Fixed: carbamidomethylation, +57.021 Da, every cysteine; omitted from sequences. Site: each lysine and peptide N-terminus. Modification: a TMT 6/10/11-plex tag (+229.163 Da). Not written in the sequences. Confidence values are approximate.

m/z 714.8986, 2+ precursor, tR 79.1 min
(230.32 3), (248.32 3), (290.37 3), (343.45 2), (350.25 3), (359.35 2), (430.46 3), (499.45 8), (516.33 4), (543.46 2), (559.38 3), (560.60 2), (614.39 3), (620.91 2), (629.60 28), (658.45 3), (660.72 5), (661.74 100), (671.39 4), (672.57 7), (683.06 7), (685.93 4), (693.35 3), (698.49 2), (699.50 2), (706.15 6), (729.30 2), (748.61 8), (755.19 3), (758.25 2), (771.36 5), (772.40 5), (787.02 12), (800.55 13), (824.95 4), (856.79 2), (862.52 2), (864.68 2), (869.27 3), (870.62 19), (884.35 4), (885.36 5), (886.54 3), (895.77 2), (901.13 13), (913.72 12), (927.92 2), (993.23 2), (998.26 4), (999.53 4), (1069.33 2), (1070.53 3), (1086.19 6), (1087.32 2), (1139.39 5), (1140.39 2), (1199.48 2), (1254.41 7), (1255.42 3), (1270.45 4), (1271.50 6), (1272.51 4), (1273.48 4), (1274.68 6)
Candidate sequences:
#1 LSLQELPEDR (0.99)
Formula: C59[13C]4H106N15[15N]O21; Precursor mass error: +0.2 ppm; Cleavages seen: 6 of 9; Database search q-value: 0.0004; Neutral mass: 1427.783 Da; Order not shown by the fragments: L1-S2, L3-Q4, P7-E8
Fragment annotation:
(230.32 3) (unassigned), (248.32 3) (unassigned), (290.37 3) (unassigned), (343.45 2) (unassigned), (350.25 3) (unassigned), (359.35 2) (unassigned), (430.46 3) (unassigned), (499.45 8) (unassigned), (516.33 4) (y4), (543.46 2) (unassigned), (559.38 3) (unassigned), (560.60 2) (unassigned), (614.39 3) (unassigned), (620.91 2) (unassigned), (629.60 28) (y5), (658.45 3) (unassigned), (660.72 5) (unassigned), (661.74 100) (unassigned), (671.39 4) (b4), (672.57 7) (unassigned), (683.06 7) (unassigned), (685.93 4) (unassigned), (693.35 3) (unassigned), (698.49 2) (unassigned), (699.50 2) (unassigned), (706.15 6) (unassigned), (729.30 2) (unassigned), (748.61 8) (unassigned), (755.19 3) (unassigned), (758.25 2) (unassigned), (771.36 5) (unassigned), (772.40 5) (a5), (787.02 12) (unassigned), (800.55 13) (b5), (824.95 4) (unassigned), (856.79 2) (unassigned), (862.52 2) (unassigned), (864.68 2) (unassigned), (869.27 3) (y7-NH3), (870.62 19) (unassigned), (884.35 4) (unassigned), (885.36 5) (unassigned), (886.54 3) (unassigned), (895.77 2) (unassigned), (901.13 13) (unassigned), (913.72 12) (b6), (927.92 2) (unassigned), (993.23 2) (unassigned), (998.26 4) (unassigned), (999.53 4) (y8), (1069.33 2) (unassigned), (1070.53 3) (unassigned), (1086.19 6) (unassigned), (1087.32 2) (unassigned), (1139.39 5) (b8), (1140.39 2) (b8 isotope), (1199.48 2) (unassigned), (1254.41 7) (b9), (1255.42 3) (b9 isotope), (1270.45 4) (unassigned), (1271.50 6) (unassigned), (1272.51 4) (unassigned), (1273.48 4) (unassigned), (1274.68 6) (unassigned)

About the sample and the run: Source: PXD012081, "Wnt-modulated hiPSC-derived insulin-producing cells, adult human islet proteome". Taxonomy: Homo sapiens. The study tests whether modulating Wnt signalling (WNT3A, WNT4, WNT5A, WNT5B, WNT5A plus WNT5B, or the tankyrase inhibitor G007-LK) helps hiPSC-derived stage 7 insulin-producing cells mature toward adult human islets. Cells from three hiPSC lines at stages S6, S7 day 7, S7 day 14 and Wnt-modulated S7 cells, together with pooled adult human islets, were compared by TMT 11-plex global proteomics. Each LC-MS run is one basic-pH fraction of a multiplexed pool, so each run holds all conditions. Sample conditions: run type: fraction series; material: hiPSC-derived pancreatic endocrine cells and adult pancreatic islets (mixed in TMT pool); extract: basic pH reversed-phase peptide fraction. Proteins were proteolysed with trypsin. The instrument was Orbitrap Fusion, and the fragmentation method was CID. Fragment m/z values are accurate only to about 0.5.